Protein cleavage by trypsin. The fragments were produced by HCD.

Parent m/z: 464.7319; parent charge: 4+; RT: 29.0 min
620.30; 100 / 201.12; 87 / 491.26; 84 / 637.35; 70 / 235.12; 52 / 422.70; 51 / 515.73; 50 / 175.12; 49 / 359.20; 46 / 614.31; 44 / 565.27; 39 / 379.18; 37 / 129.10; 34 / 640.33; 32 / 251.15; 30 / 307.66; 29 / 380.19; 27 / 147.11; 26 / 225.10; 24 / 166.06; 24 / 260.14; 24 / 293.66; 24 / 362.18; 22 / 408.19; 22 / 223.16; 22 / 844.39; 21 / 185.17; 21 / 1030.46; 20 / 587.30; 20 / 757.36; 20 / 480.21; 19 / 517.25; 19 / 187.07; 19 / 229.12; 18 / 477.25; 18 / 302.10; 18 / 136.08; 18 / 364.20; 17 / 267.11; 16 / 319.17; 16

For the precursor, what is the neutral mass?
1854.898 Da. Working: subtract the proton mass 1.00728 from the m/z, then multiply by 4.

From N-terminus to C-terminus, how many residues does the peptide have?
Peptide length = 16 residues.

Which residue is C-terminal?
It is arginine (R).

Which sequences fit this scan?
PHLEHLVADSHESTQR (99%)

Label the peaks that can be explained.
175.12: y1 | 187.07: int AD | 223.16: int HL-CO | 225.10: int SH | 235.12: b2 | 251.15: int HL | 267.11: int EH | 307.66: b5^2 | 362.18: int HLE-H2O | 364.20: b6^2 | 379.18: y6^2 | 380.19: int HLE | 422.70: y7^2 | 477.25: b4 | 480.21: y8^2 | 491.26: y4 | 515.73: y9^2 | 517.25: int HLEH | 565.27: y10^2 | 614.31: b5 | 620.30: y5 | 757.36: y6 | 844.39: y7 | 1030.46: y9

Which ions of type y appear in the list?
y1, y4, y5, y6, y7, y8, y9 and y10.

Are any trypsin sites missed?
Count: 0.